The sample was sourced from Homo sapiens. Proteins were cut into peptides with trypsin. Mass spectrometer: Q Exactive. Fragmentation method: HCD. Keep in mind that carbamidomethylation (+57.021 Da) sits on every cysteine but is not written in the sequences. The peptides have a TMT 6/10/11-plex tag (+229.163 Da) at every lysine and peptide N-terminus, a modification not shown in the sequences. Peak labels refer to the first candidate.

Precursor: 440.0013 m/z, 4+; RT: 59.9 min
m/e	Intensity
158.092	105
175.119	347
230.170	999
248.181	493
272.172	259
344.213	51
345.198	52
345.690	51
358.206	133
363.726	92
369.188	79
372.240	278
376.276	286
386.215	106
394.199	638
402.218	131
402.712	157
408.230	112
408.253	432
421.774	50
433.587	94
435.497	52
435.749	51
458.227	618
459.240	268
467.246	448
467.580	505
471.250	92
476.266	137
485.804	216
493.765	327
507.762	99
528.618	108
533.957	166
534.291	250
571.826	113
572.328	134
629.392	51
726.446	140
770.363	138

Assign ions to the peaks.
376.28  y1
372.24  y4++
421.77  y5++
485.80  y6++
571.83  y8++
433.59  y9+++
344.21  b1
459.24  b2
394.20  b5++
458.23  b6++
507.76  b7++
629.39  y3-NH3
726.45  y4-NH3
363.73  y4-NH3++
770.36  b5-NH3
435.50  p-H2O++++
435.75  p-NH3++++
230.17  cleaved tag
572.33  y8++ 13C

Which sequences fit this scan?
NDRGDQVPNRK - 0.99

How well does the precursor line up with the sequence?
The calculated m/z is 440.0009, so the error is +0.9 ppm.